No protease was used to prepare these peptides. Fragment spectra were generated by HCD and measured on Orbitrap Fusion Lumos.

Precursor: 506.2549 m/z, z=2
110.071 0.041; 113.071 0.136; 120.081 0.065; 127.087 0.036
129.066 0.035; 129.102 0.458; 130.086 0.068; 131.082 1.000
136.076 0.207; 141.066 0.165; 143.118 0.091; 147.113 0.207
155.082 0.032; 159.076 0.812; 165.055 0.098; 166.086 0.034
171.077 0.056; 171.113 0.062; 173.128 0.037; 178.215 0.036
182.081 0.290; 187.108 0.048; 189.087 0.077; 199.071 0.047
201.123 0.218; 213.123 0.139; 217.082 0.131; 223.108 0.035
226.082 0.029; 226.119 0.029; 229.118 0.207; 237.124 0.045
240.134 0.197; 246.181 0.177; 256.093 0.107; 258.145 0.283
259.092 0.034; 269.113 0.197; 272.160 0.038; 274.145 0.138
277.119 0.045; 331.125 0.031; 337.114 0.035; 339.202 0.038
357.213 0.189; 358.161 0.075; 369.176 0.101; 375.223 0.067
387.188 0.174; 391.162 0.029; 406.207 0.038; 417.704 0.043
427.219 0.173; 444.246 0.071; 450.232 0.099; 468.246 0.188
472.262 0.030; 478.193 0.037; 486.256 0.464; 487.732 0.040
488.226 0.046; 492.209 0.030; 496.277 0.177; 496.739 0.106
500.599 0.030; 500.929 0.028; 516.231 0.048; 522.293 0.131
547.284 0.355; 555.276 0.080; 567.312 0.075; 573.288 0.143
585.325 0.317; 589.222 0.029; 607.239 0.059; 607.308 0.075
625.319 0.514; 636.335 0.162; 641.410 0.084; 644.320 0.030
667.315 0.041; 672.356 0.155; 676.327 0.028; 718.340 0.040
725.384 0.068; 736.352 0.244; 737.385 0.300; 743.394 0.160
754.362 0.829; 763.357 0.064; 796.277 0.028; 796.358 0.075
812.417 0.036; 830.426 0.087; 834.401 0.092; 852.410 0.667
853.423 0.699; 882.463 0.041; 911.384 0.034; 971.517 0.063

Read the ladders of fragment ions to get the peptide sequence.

The precursor at m/z 506.2549, charge 2+, has a neutral mass of 1010.495 Da.

Reading from the C-terminal end, the y series starts at water plus a proton (19.018):
y1 182.081: +163.063 = Y
y2 269.113: +87.032 = S
y4 496.277: +227.164 = a mass that would fit K + V
y5 625.319: +129.042 = E
y6 754.362: +129.043 = E
y7 853.423: +99.061 = V
Mass difference, last y ion to MH+: 158.08 = a mass that would fit A + S, or G + T

Start at 1.007 (a proton) and follow the b series from the N-terminus:
b2 159.076: +158.069 = a mass that would fit A + S, or G + T
b3 258.145: +99.069 = V
b4 387.188: +129.043 = E
b5 516.231: +129.043 = E
b6 644.320: +128.089 = K
b7 743.394: +99.074 = V
b8 830.426: +87.032 = S
Beyond the last b ion, up to the whole peptide (MH+, less water): 163.07 = Y

That gives {158.069}VEEKVSY; these steps do not settle the rest.

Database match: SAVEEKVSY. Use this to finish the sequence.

Gap 158.069 -> SA (158.069)
Calculated mass 1010.492 Da; observed 1010.495 Da.

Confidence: 99%
Explained peaks:
a2: 131.082
Imm-Y: 136.076
b2-H2O: 141.066
internal-AV-CO: 143.118
b2: 159.076
internal-AV: 171.113
y1: 182.081
internal-VS: 187.108
internal-VE-CO: 201.123
internal-VE: 229.118
b3-H2O: 240.134
b3: 258.145
internal-EE: 259.092
y2: 269.113
internal-EKV-H2O: 339.202
internal-EKV: 357.213
internal-VEE: 358.161
b4-H2O: 369.176
b4: 387.188
y7(2+): 427.219
internal-EKVS: 444.246
internal-VEEK: 486.256
y4: 496.277
b5: 516.231
y5-H2O: 607.308
y5: 625.319
b6: 644.320
b7-H2O: 725.384
y6-H2O: 736.352
b7: 743.394
y6: 754.362
b8-H2O: 812.417
b8: 830.426
y7: 853.423
Looks chimeric with: GTDTNFEVK/2 at m/z 505.74, with y1 147.113, y2 246.181, y3 375.223, y4 522.293, y5 636.335, y6 737.385, y7 852.410